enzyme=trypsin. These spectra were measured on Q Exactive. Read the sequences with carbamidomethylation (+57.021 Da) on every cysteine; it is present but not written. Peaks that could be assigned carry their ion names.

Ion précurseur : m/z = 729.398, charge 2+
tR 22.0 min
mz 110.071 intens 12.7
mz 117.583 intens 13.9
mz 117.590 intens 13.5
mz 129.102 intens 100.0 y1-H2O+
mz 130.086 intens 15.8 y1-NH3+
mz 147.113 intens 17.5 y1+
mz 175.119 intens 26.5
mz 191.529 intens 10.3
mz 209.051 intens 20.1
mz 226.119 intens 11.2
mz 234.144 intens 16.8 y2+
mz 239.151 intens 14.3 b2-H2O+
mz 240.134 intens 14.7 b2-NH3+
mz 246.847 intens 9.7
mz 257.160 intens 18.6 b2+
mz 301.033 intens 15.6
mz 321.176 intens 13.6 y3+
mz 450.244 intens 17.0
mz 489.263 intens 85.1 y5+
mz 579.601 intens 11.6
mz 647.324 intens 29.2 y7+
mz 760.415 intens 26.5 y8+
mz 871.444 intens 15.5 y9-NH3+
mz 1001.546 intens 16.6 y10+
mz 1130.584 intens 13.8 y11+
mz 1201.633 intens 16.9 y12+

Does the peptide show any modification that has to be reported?
No, nothing to report.

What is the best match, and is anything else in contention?
KQAEIQLGTPASSK - confident, 99%

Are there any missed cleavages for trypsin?
Missed cleavages: 1; C-terminal to K1.

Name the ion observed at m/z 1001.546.
The ion observed at m/z 1001.546 is y10+. It represents the last 10 residues (IQLGTPASSK), charge 1+.

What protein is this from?
Lipoprotein SmpA/OmlA domain-containing protein (NITMOv2_4555, A0A0K2GJA1), residues 43 to 56.